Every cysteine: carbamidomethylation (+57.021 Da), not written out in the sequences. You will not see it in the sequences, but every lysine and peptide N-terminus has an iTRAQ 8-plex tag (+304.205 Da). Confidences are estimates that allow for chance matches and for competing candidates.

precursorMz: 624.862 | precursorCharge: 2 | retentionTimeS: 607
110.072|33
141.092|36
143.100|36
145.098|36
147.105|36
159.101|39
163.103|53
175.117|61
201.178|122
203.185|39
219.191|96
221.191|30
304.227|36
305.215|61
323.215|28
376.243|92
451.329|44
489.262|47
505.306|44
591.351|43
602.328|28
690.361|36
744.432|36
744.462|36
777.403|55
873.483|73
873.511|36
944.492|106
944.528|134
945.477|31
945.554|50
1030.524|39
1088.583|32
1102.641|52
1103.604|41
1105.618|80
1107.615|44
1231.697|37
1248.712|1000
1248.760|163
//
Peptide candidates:
#1 AEANSILAR (very likely, 90%)
Monoisotopic mass: 1247.7141 Da
Explained intensity: 43%
Cleavages seen: 5 of 8
Measured neutral mass: 1247.709 Da
Order not fixed by the main ion series: A3-N4, I6-A8
Annotation: 175.12 y1 +R; 744.43 y7; 873.48 y8 +E; 376.24 b1 +A; 690.36 b4 +EAN; 777.40 b5 +S; 1248.71 parent

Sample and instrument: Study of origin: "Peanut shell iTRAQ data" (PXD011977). Sample organism: Arachis hypogaea. Recorded for this sample: run type: fraction series; material: shell; extract: high-pH reversed-phase peptide fraction; itraq channels: mixed treatment conditions. The sample was digested using trypsin. Data acquired on TripleTOF 5600.